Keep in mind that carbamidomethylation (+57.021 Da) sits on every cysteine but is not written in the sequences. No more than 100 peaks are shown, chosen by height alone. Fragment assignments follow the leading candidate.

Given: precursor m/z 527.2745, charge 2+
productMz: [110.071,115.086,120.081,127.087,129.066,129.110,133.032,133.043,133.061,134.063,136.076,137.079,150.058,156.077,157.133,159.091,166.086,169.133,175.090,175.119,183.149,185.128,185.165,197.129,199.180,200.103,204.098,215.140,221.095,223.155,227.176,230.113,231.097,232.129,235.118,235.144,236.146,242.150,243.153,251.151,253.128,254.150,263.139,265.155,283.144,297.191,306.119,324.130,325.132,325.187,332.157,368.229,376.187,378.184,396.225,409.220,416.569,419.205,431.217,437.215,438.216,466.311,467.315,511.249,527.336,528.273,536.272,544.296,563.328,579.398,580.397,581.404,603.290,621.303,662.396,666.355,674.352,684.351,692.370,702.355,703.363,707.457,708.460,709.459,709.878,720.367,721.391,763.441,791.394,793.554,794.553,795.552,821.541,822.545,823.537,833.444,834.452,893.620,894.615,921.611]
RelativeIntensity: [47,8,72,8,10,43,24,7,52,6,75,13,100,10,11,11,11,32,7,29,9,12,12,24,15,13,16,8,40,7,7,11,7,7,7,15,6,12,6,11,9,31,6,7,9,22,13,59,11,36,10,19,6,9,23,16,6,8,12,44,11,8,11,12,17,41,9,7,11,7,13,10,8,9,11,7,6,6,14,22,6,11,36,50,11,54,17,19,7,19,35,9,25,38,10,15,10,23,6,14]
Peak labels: 150.058 y1 +M, 221.095 y2 +A, 324.130 b3 +EGH, 437.215 b4 +L, 621.303 b6 +PS, 720.367 b7 +V, 833.444 b8 +L, 306.119 b3-H2O, 419.205 b4-H2O, 603.290 b6-H2O, 702.355 b7-H2O, 409.220 a4, 692.370 a7, 110.071 H immonium, 325.132 b3 M+1, 438.216 b4 M+1, 703.363 b7-H2O M+1, 834.452 b8 M+1
Possible sequences: {"EGHLPSVLAM": "99%"}
Formula: C46H76N12O14S; Share of listed intensity explained: 26%; Species: Homo sapiens; Specificity: one end was not made by the enzyme

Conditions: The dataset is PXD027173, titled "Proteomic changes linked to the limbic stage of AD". Derived from Homo sapiens. Experimental condition: material: brain tissue, entorhinal cortex; clinical group: Alzheimer's disease (Braak stage III-IV); extract: NAS-d3 chemical acetylation, unenriched peptides (global proteome and acetylome). Enzyme used for proteolysis: trypsin. The spectra come from Q Exactive HF, and fragmentation was by HCD.